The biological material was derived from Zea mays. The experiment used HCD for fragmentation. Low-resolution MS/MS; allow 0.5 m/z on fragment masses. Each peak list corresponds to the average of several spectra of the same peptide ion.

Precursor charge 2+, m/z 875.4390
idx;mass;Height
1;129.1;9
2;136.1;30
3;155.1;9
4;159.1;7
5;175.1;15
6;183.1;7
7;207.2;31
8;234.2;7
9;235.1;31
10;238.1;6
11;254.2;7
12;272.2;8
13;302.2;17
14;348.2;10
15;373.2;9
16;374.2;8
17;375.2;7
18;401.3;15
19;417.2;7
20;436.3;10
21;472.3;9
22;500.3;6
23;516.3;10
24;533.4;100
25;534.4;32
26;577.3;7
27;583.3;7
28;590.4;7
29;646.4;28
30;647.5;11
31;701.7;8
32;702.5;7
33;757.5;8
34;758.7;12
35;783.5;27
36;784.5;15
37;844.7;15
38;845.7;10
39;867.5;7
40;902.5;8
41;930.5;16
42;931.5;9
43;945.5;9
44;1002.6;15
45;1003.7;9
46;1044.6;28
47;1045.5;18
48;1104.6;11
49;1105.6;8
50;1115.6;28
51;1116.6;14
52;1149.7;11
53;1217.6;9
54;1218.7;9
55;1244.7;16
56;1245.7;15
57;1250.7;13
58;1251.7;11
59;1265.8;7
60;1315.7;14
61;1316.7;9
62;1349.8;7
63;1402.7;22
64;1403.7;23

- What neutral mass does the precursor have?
  Mass (neutral) 1748.863 Da, computed as (m/z − 1.00728) × 2.

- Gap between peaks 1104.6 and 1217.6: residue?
  gap=113.0; residue=leucine or isoleucine (L/I); residue mass=113.1

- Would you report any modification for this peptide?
  No, none.

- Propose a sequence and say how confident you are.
  - AYLSAEANFHLPFNR	99%

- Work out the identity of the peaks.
  y4 533.4; y4 isotope 534.4; a2 207.2; b2 235.1; immonium Y 136.1; y9 1115.6; y5 646.4; y8 1044.6; y6 783.5; y12 isotope 1403.7; y12 1402.7; y8 isotope 1045.5; y10 1244.7; y7 930.5; y1 175.1; y6 isotope 784.5; y10 isotope 1245.7; y11 1315.7; y9 isotope 1116.6; y13++ 758.7; y5 isotope 647.5; b10 1104.6; b3 348.2; y3 436.3; y4-NH3 516.3; b11 1217.6; b11 isotope 1218.7; y7 isotope 931.5; y11 isotope 1316.7; y2-NH3 272.2; b10 isotope 1105.6; b4-H2O 417.2

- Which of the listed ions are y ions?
  y1, y3, y4, y5, y6, y7, y8, y9, y10, y11, y12 and y13.

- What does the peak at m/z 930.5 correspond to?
  m/z 930.5: y7, the last 7 residues (FHLPFNR), charge 1+.